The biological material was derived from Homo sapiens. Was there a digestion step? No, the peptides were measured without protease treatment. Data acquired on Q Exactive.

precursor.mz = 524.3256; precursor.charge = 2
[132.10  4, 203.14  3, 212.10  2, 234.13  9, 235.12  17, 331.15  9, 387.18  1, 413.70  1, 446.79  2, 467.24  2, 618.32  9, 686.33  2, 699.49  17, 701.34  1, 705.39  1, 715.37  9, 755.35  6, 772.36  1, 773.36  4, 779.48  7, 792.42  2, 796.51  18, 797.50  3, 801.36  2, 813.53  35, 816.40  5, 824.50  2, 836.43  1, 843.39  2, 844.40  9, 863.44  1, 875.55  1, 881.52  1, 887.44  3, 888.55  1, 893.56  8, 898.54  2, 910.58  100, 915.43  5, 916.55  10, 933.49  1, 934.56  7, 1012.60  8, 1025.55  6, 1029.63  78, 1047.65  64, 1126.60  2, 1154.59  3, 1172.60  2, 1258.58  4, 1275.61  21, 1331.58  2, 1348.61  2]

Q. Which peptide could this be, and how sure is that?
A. HPNGKRLLI - very strong, 99%

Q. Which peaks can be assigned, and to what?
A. 132.10: y1, 212.10: int PN, 235.12: b2, 331.15: b3-18, 699.49: y6, 796.51: y7-17, 813.53: y7, 888.55: a8, 893.56: y8-17, 898.54: b8-18, 910.58: y8, 916.55: b8, 1047.65: precursor

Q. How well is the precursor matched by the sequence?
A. Using the theoretical m/z of 524.3247, one obtains an error of +1.7 ppm.